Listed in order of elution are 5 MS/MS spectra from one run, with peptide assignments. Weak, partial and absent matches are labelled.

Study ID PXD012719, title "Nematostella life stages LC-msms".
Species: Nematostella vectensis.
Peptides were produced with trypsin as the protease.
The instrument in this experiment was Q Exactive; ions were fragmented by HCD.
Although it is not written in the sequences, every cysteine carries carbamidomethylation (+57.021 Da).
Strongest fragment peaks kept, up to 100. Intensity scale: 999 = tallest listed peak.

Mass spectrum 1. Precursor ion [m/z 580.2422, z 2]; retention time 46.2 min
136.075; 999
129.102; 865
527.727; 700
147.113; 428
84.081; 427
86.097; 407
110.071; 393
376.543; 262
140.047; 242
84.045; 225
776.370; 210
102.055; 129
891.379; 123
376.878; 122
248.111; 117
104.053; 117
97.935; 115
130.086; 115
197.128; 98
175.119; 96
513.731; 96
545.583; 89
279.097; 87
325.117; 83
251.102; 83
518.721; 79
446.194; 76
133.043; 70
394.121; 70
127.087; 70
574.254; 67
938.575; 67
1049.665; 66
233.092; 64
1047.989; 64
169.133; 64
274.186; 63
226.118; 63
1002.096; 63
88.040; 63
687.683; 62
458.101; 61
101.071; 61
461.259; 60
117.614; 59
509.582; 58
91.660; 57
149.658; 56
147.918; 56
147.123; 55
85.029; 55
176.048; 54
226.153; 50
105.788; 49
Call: unidentified
Measured neutral mass: 1158.470 Da

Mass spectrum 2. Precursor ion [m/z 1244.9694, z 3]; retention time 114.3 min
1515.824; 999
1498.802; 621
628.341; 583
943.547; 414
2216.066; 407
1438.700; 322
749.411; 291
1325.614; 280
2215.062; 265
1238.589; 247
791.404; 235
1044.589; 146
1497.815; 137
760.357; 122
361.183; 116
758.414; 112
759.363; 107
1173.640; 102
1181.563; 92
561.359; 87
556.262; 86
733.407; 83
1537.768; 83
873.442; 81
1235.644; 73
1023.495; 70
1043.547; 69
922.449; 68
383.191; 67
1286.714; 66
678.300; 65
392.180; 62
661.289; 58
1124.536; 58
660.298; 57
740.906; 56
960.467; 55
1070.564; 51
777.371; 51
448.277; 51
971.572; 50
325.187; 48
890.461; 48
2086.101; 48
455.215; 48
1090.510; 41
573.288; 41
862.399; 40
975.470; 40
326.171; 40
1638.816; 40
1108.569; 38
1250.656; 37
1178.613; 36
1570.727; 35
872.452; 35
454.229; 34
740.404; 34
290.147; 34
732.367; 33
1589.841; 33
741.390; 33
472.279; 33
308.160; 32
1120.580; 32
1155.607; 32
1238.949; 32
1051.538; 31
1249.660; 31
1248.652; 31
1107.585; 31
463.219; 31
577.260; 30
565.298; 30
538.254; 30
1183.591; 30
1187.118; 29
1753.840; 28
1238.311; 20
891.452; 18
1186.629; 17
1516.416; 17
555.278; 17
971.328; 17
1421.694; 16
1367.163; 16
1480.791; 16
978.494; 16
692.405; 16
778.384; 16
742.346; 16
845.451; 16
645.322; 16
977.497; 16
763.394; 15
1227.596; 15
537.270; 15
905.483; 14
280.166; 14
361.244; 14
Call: unidentified
Measured neutral mass: 3731.886 Da

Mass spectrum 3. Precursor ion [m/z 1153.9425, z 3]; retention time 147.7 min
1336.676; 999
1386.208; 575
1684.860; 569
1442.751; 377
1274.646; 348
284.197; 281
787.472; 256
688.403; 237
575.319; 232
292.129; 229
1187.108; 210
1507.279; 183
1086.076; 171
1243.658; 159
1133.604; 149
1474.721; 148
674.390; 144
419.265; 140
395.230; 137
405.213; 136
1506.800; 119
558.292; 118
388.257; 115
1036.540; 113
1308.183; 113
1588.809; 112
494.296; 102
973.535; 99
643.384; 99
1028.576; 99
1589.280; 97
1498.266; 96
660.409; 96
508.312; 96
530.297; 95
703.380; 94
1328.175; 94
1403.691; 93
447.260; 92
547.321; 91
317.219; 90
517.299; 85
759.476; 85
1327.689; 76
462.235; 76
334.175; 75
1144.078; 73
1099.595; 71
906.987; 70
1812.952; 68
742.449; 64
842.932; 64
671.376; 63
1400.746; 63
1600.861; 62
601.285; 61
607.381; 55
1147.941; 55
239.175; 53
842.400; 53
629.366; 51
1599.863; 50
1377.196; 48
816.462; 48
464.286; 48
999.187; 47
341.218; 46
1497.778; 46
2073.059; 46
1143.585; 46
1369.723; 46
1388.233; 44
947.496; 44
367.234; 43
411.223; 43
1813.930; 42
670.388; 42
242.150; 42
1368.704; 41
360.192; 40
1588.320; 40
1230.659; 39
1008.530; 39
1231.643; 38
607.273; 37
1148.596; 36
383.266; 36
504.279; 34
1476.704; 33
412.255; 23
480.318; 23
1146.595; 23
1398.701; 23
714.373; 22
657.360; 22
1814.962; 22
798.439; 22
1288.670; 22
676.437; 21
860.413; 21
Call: none found
Measured neutral mass: 3458.806 Da

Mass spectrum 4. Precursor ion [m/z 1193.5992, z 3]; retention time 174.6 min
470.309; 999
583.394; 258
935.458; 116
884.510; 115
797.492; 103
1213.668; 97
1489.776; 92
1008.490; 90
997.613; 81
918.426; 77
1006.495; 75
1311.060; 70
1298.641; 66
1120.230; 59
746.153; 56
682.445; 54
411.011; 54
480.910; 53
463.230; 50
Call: no confident match
Measured neutral mass: 3577.776 Da

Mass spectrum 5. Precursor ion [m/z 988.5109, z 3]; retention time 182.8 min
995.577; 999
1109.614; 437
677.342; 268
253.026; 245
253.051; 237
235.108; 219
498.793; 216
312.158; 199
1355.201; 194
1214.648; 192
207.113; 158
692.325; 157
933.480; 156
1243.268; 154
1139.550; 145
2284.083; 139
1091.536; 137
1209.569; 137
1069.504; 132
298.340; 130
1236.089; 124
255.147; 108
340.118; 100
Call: unidentified
Measured neutral mass: 2962.511 Da